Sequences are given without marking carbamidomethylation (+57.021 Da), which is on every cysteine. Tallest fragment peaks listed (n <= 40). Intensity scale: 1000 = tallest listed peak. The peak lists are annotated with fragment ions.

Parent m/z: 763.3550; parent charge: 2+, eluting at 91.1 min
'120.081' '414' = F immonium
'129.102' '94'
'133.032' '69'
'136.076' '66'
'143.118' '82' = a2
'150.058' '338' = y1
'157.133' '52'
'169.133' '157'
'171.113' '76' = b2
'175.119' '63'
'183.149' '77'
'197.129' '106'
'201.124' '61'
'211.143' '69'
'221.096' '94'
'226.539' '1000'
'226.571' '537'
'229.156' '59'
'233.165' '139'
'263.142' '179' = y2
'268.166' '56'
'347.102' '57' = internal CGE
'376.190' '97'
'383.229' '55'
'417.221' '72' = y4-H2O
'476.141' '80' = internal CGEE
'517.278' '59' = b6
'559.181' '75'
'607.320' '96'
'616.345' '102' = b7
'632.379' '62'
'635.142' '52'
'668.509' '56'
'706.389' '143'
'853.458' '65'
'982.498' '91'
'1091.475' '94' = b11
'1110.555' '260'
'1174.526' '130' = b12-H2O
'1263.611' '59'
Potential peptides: {"IGAGAFVCGEETALM": 0.90}
PTMs: only the fixed ones
Monoisotopic mass: 1524.6953 Da
Precursor error: +0.1 ppm
Bonds covered: 6 of 14
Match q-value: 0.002
Protein match: NADH-quinone oxidoreductase subunit NuoF (CBS1_03035, A0ABX5QRD5)
Taxon: Fervidobacterium changbaicum
Peptide ends: one end was not made by the enzyme
Order taken from the database: I1-G2, A3-F6, C8-E11, T12-A13

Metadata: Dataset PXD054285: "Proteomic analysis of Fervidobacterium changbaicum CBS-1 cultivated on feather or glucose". This sample is of Fervidobacterium changbaicum origin. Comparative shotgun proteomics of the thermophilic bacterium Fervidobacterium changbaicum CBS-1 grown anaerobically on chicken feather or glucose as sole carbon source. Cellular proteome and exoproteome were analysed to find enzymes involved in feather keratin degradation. Recorded for this sample: strain: CBS-1; genome: CP026721. Digested with trypsin. Spectrometer: Orbitrap Exploris 480.